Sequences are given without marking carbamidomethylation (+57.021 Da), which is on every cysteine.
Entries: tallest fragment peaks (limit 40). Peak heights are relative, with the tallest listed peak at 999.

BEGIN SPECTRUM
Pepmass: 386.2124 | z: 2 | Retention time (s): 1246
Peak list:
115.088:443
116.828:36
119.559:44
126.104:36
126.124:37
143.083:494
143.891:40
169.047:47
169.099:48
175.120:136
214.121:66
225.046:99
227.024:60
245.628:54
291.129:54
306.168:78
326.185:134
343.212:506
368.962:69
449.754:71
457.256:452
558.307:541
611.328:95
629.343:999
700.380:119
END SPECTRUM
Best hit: AAATNPAR, probability 99%
Elemental formula: C31H54N12O11; Calculated monoisotopic mass: 770.4035 Da; Mass error: +8.7 ppm; Matched intensity: 86%; Backbone bonds with an ion: 6 of 7; From protein: Insulin-like 3 (INSL3, P51460); Taxon: Homo sapiens; Stretches of unproven order: P6-A7
Labelled peaks:
115.088 a2
143.083 b2
169.099 internal-PA
175.120 y1
214.121 b3
306.168 y6-H2O++
326.185 y3-NH3
343.212 y3
457.256 y4
558.307 y5
611.328 y6-H2O
629.343 y6
700.380 y7

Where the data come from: The sample material stems from Homo sapiens. Protein cleavage by trypsin. The fragments were produced by HCD.